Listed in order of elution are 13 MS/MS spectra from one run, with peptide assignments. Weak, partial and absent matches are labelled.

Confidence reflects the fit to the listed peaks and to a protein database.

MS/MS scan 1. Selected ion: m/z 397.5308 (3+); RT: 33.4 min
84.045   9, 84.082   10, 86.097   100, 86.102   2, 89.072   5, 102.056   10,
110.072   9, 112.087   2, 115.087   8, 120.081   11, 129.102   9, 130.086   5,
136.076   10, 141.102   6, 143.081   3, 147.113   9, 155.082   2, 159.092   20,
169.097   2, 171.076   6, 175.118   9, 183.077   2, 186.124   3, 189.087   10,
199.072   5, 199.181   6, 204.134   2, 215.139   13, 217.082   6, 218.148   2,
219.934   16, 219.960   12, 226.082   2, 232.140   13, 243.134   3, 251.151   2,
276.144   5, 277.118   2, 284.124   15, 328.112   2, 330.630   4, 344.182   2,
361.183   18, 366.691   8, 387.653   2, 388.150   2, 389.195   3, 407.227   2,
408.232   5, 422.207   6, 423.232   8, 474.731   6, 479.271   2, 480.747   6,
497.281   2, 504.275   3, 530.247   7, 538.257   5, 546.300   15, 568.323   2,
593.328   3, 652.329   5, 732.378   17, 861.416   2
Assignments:
ion	m/z
Imm-L/I	86.097
Imm-W	159.092
y3	361.183
y5	732.378
y4	546.300
y2	232.140
a2	215.139
Imm-E	102.056
int ES-CO	189.087
y1	175.118
Imm-E-H2O	84.045
y5++	366.691
y8-H2O++	530.247
y6-H2O++	422.207
int ES	217.082
y7++	474.731
int ES-H2O	199.072
b2	243.134
Imm-R-NH3	112.087
y6	861.416
Proposed sequence: IESEWK(+57.02)EGR [75%]; something else [25%]

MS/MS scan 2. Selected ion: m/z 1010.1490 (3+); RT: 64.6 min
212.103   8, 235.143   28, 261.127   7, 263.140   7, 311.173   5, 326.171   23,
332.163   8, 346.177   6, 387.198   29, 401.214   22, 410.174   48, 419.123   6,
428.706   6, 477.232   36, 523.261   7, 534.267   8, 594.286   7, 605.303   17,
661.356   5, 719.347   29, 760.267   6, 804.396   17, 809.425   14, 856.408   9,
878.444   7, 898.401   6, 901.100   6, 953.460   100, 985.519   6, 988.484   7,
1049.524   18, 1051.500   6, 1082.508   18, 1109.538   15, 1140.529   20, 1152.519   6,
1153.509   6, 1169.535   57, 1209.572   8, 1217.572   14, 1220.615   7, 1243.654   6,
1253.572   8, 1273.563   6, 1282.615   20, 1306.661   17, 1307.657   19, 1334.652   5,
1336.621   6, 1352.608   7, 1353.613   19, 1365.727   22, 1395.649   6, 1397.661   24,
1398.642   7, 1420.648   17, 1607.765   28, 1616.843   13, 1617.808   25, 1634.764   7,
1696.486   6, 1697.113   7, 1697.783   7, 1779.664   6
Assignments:
ion	m/z
y8	953.460
y10	1169.535
b3	410.174
y8++	477.232
y6	719.347
y3	387.198
a2	235.143
y14	1607.765
y12	1397.661
int PLD	326.171
b10-H2O	1140.529
y11	1282.615
y9	1082.508
b12	1420.648
y14++	804.396
y5	605.303
y19++	1109.538
y21++	1217.572
y7	856.408
int M(+15.99)LA	332.163
b11-CH4SO	1209.572
y4	534.267
int M(+15.99)L	261.127
b5	594.286
b2	263.140
b4	523.261
precursor-CH4SO+++	988.484
y7++	428.706
y10-NH3	1152.519
b11	1273.563
b3-CH4SO	346.177
Proposed sequence: YVM(+15.99)LASEGKYDFPLDISEPHNAFPDR selected as M+1 [99%]
Modified residues: oxidation on M3 | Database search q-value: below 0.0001 | Order not fixed by the main ion series: Y1-V2, S6-E7, G8-D11, P13-L14, P24-R26

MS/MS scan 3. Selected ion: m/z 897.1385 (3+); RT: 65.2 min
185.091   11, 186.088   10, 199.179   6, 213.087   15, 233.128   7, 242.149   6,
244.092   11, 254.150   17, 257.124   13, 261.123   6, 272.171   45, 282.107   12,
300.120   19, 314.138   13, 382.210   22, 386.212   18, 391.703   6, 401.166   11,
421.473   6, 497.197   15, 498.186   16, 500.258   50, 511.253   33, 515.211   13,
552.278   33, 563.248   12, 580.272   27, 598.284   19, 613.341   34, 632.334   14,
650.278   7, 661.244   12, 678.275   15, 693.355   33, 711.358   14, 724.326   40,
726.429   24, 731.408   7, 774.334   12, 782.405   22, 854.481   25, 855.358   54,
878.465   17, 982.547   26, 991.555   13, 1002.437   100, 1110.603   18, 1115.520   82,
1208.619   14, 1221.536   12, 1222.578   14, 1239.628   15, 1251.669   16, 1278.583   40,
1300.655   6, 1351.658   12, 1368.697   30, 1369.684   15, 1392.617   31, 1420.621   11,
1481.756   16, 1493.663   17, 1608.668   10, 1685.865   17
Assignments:
ion	m/z
y4	500.258
y2	272.171
y5	613.341
b6-H2O	693.355
b4	511.253
y11	1368.697
b5-H2O	580.272
y8	982.547
y7	854.481
y6	726.429
b7	782.405
b3	382.210
b5	598.284
y9	1110.603
y3	386.212
b2	254.150
y12	1481.756
y10	1239.628
b6	711.358
b11	1208.619
int EEQQ	515.211
int AQG	257.124
y11-NH3	1351.658
Proposed sequence: (+26.02)-LNQESIAQGQLIEEQQQLINNPR [90%]
Modified residues: an acetaldehyde adduct on the N-terminus | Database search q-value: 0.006 | Order not fixed by the main ion series: L1-N2, Q8-L11, P22-R23

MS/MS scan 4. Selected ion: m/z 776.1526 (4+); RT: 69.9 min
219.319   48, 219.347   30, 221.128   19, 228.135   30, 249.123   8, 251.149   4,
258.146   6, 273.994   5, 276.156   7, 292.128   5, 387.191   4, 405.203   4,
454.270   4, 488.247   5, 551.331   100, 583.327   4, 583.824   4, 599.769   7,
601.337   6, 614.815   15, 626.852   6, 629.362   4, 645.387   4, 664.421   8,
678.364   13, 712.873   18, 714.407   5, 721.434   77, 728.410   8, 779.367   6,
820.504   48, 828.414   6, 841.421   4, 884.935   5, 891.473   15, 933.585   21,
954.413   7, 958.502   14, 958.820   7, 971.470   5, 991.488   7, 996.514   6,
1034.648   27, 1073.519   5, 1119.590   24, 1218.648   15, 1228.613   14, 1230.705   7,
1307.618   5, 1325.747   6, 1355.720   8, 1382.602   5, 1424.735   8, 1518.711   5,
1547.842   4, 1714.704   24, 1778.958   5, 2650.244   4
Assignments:
ion	m/z
b2	228.135
y9	1119.590
y10	1218.648
y7	891.473
y11++	678.364
y6	728.410
y11	1355.720
y2	276.156
y2-H2O	258.146
b13	1518.711
y3-H2O	387.191
b7-NH3	841.421
y3	405.203
Proposed sequence: INVYRPDVEC(+57.02)TNGIIHVIDYPLLEEK selected as M+2 [50%]; INVYRPDVEC(+57.02)TN(+0.98)GIIHVIDYPLLEEK selected as M+1 [30%]; IN(+0.98)VYRPDVEC(+57.02)TNGIIHVIDYPLLEEK selected as M+1 [10%]
A deamidated peptide is hard to tell from a heavier isotope of the unmodified one.

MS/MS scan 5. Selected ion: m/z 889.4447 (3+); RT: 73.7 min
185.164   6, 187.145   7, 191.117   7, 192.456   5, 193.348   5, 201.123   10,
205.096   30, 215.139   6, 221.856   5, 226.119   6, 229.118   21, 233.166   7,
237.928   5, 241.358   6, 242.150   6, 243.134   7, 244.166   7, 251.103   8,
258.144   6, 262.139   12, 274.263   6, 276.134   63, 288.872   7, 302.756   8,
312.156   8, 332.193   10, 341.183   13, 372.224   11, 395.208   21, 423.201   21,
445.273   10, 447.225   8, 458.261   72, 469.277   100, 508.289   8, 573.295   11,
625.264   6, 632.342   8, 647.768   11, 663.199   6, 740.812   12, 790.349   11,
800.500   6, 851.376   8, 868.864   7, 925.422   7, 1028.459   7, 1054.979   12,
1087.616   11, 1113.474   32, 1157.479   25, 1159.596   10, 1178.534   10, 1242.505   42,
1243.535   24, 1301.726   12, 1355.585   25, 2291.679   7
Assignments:
ion	m/z
b2	276.134
b11	1157.479
int HADV	423.201
b14++	740.812
b20++	1054.979
y12	1301.726
b15++	790.349
b12++	647.768
y10	1087.616
y3	332.193
y4	445.273
b10	1028.459
y2-NH3	258.144
y7	800.500
Proposed sequence: (+57.02)-AFDHDGAGSIEHADVSSILEILGQK [15%]; AFDH(+57.02)DGAGSIEHADVSSILEILGQK [10%]; something else [75%]
Same sequence; the site is what is uncertain.

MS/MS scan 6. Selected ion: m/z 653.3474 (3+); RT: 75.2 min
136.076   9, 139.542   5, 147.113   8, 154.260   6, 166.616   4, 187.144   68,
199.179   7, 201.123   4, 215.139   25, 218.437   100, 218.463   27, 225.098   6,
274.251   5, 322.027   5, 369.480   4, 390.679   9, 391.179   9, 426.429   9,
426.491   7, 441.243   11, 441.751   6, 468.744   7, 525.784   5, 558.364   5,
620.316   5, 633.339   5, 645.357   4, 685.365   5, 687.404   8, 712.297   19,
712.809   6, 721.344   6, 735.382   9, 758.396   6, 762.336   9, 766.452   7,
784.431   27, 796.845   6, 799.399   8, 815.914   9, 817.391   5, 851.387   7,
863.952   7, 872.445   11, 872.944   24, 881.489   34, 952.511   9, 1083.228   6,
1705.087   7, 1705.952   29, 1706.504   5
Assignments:
ion	m/z
a2	187.144
y8	881.489
y7	784.431
b2	215.139
y8++	441.243
y16++	872.445
b7-H2O	762.336
y15++	815.914
y1	147.113
b8	851.387
y16-NH3++	863.952
y14++	758.396
Proposed sequence: TLIDALDAILPPARPTDK with a calcium ion in place of two protons (+37.947 Da); the site is not settled [40%]; something else [60%]

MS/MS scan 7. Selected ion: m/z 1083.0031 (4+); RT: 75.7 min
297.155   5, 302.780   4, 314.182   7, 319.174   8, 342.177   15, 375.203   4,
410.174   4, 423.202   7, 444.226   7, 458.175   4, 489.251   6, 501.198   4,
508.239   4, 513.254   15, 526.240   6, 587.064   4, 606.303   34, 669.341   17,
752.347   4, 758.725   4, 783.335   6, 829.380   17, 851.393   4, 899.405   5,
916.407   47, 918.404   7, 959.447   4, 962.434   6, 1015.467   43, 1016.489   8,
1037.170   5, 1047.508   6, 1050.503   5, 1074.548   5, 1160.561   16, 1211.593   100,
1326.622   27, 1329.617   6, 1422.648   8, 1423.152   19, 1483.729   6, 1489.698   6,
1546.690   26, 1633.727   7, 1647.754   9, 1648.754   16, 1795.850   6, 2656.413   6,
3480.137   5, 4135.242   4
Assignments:
ion	m/z
y12	1211.593
y9	916.407
y10	1015.467
y12++	606.303
y13	1326.622
y15	1546.690
y26++ isotope	1423.152
y8	829.380
y7	669.341
y16 isotope	1648.754
b4	342.177
y5	513.254
y16	1647.754
y26++	1422.648
y3	319.174
a4	314.182
int FQF	423.202
y14	1489.698
int PYHQ	526.240
b5	489.251
int FYM(+15.99)	458.175
y10++	508.239
int YM(+15.99)V	410.174
int QVF	375.203
Proposed sequence: GGQVFQFFYM(+15.99)VYPYHQPEVAQFTGYDPVVSC(+57.02)GVGHGSR selected as M+2 [45%]; GGQVFQFFYM(+15.99)VYPYHQPEVAQ(+0.98)FTGYDPVVSC(+57.02)GVGHGSR selected as M+1 [40%]; GGQVFQFFYM(+15.99)VYPYHQ(+0.98)PEVAQFTGYDPVVSC(+57.02)GVGHGSR selected as M+1 [5%]
A deamidated peptide is hard to tell from a heavier isotope of the unmodified one.

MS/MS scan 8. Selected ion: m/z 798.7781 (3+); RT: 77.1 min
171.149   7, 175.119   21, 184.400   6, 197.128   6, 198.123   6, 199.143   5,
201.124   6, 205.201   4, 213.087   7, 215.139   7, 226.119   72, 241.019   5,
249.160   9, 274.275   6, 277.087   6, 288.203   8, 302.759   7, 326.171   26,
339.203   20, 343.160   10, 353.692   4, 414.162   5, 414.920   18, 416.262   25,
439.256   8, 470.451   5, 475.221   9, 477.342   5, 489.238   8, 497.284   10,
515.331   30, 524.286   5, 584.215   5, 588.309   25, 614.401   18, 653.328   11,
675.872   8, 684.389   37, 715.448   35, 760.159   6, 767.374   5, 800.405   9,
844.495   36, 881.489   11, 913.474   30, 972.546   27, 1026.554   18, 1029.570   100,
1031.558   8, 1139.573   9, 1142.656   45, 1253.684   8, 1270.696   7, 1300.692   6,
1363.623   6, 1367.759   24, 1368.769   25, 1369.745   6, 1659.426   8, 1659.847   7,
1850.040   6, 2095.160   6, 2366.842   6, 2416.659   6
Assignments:
ion	m/z
y9	1029.570
int PQ	226.119
y10	1142.656
y12++	684.389
y7	844.495
y6	715.448
y4	515.331
b8	913.474
y8	972.546
int LPD	326.171
b5	588.309
y12 isotope	1368.769
y3	416.262
y12	1367.759
y1	175.119
int LPQ	339.203
y5	614.401
b9	1026.554
int PQLGQE	653.328
b4	475.221
y2	288.203
y11-NH3	1253.684
int VEM(+15.99)L	489.238
y12-NH3++	675.872
int LPDI	439.256
int PD	213.087
y11	1270.696
a2	171.149
int TV	201.124
int EM(+15.99)	277.087
int PQ-CO	198.123
int PQLGQ	524.286
b2	199.143
Proposed sequence: VVEM(+15.99)LPDILPQLGQETVVQLR selected as M+1 [99%]
Modified residues: oxidation on M4 | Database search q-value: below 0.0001 | Order not fixed by the main ion series: E3-M4, P6-I8

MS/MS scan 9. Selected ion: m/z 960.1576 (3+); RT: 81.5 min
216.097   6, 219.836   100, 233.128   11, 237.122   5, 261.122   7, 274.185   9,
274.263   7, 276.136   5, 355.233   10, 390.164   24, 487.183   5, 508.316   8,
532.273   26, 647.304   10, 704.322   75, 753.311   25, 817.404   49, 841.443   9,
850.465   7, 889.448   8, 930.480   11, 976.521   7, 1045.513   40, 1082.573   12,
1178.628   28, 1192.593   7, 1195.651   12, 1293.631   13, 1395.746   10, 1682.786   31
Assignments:
ion	m/z
y6	704.322
y7	817.404
y9	1045.513
y14	1682.786
b11-NH3	1178.628
y4	532.273
int PYETFD	753.311
int PYE	390.164
y11	1293.631
b11	1195.651
b10	1082.573
int PY-CO	233.128
y8	930.480
y5	647.304
b3	355.233
y2	274.185
y15-H2O++	889.448
b5-NH3	508.316
y10	1192.593
int PY	261.122
b8-NH3	850.465
int TN	216.097
Proposed sequence: QLIGIVNETNLPYETFDILGDEEVR selected as M+1 [98%]
Modified residues: none | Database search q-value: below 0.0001 | Order not fixed by the main ion series: Q1-I3, G4-N10, P12-E14, V24-R25

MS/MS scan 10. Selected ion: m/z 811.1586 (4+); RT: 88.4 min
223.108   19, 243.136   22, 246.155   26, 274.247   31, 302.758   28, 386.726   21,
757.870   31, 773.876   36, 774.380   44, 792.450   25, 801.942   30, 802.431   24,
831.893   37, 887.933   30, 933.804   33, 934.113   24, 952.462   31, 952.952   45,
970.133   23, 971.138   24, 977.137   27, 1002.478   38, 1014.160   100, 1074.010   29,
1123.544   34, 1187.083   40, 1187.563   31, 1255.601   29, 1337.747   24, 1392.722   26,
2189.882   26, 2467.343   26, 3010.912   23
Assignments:
ion	m/z
y13++ isotope	774.380
y20++	1187.083
y13++	773.876
y16++	952.462
y15++	887.933
y21++	1255.601
y2	246.155
y4-NH3++	223.108
Proposed sequence: SLLESSLHQVEIELDSVRNQLEEESEAR selected as M+2 [45%]; SLLESSLHQVEIELDSVRN(+0.98)QLEEESEAR selected as M+1 [10%]; something else [45%]
A deamidated peptide is hard to tell from a heavier isotope of the unmodified one.

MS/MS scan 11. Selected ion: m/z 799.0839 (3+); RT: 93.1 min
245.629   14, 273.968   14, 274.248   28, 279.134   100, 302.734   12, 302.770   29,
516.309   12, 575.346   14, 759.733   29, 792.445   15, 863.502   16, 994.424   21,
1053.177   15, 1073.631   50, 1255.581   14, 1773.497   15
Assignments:
ion	m/z
y9	1073.631
b9	994.424
y7	863.502
y4	516.309
Proposed sequence: AFDDM(+15.99)ADIVLDVPLAYIILDR selected as M+1 [60%]; something else [40%]

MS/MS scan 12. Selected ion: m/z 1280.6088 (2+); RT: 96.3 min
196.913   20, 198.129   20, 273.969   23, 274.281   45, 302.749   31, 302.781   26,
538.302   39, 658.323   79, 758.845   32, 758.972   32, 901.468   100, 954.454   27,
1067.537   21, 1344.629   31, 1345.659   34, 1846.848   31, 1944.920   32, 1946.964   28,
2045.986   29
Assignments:
ion	m/z
y4	538.302
y16	1944.920
y11	1344.629
y8	954.454
y9	1067.537
Proposed sequence: GNAEEIVQEMLNYLETADYSIR selected as M+2 [45%]; GNAEEIVQ(+0.98)EMLNYLETADYSIR selected as M+1 [10%]; GN(+0.98)AEEIVQEMLNYLETADYSIR selected as M+1 [5%]; something else [40%]
A deamidated peptide is hard to tell from a heavier isotope of the unmodified one.

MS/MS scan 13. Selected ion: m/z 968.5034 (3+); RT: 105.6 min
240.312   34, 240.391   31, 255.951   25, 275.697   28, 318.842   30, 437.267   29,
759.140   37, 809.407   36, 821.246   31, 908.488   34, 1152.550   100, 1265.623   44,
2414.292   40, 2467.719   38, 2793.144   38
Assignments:
ion	m/z
y10	1152.550
y11	1265.623
y7	809.407
y8	908.488
Proposed sequence: IAELVSDPNNLVC(+57.02)VLIDEVESLAYAR selected as M+1 [60%]; something else [40%]

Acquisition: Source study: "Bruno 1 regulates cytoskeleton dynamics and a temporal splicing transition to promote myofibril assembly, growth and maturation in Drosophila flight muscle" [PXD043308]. The sample originates from Drosophila melanogaster. The study examines how the CELF family RNA-binding protein Bruno 1 (Bru1) controls myofibril assembly, growth and maturation and a developmental splicing transition in Drosophila indirect flight muscle. Whole-proteome label-free mass spectrometry compared control (w1118) and bru1 mutant (bru1M2) flight muscle at 72 h after puparium formation and in 1-day adults, with 4 biological replicates per genotype, alongside mRNA-Seq. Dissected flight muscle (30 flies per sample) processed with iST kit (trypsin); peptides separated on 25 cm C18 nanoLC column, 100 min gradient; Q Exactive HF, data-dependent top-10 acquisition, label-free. Sample conditions: material: flight muscle. Protein cleavage by trypsin. Spectra from Q Exactive HF, fragmentation method HCD.